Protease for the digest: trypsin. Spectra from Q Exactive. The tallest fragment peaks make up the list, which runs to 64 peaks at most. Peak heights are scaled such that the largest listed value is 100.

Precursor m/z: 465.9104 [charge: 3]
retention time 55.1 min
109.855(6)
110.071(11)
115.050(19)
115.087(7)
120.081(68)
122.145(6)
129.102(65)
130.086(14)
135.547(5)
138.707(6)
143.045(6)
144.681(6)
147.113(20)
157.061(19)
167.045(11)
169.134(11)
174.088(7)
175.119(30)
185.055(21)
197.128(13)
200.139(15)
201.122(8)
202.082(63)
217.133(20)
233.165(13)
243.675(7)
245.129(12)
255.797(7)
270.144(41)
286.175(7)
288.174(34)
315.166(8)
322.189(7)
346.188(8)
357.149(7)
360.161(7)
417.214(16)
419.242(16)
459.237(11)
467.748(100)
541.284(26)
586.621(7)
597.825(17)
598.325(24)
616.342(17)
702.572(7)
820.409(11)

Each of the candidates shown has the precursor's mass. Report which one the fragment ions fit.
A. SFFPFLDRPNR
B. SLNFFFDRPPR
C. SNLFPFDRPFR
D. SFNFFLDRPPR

C, that is, SNLFPFDRPFR. Matched b and y ions stand at 1 for A, 5 for B, 9 for C and 1 for D.

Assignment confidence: 0.99
Peak identities: 467.748 y7^2, 120.081 imm(F), 202.082 b2, 288.174 y4^2, 175.119 y1, 541.284 y8^2, 598.325 y9^2+i, 185.055 b2-NH3, 217.133 internal FP-CO, 597.825 y9^2, 419.242 y3, 245.129 internal FP, 820.409 y6-NH3, 459.237 y7-NH3^2, 315.166 b3, 322.189 y2, 174.088 a2